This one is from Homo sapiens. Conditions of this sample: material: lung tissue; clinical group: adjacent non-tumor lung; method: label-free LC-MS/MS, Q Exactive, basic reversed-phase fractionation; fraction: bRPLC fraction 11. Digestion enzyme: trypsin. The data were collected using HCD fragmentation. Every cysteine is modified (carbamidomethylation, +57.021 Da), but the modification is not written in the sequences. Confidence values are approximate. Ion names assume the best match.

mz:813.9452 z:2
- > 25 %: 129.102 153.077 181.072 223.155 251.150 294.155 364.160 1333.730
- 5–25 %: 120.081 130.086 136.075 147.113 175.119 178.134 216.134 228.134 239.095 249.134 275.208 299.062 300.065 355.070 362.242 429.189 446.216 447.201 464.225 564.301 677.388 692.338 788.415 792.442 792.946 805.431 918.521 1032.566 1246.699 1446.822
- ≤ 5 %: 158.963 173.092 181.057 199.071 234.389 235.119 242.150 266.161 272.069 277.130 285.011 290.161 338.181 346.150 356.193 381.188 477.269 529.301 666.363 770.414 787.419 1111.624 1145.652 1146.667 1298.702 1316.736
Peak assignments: 147.113 -> y1, 275.208 -> y2, 362.242 -> y3, 477.269 -> y4, 564.301 -> y5, 677.388 -> y6, 805.431 -> y7, 918.521 -> y8, 1032.566 -> y9, 1145.652 -> y10, 1246.699 -> y11, 1333.730 -> y12, 1446.822 -> y13, 181.072 -> b1, 294.155 -> b2, 381.188 -> b3, 129.102 -> y1-H2O, 130.086 -> y1-NH3, 787.419 -> y7-H2O, 788.415 -> y7-NH3, 464.225 -> b4-H2O, 692.338 -> b6-NH3, 153.077 -> a1, 266.161 -> a2, 216.134 -> int. SK, 228.134 -> int. LN, 242.150 -> int. IQ, 356.193 -> int. NIQ
Potential peptides: {"(+43.01)-HISTLNIQLSDSKK": 0.99}
Modified residues: carbamylation on the N-terminus | Chemical formula: C69H119N21O24 | Mass error: +1.3 ppm | Bonds covered: 13 of 13 | Precursor neutral mass: 1625.876 Da | Stretches of unproven order: none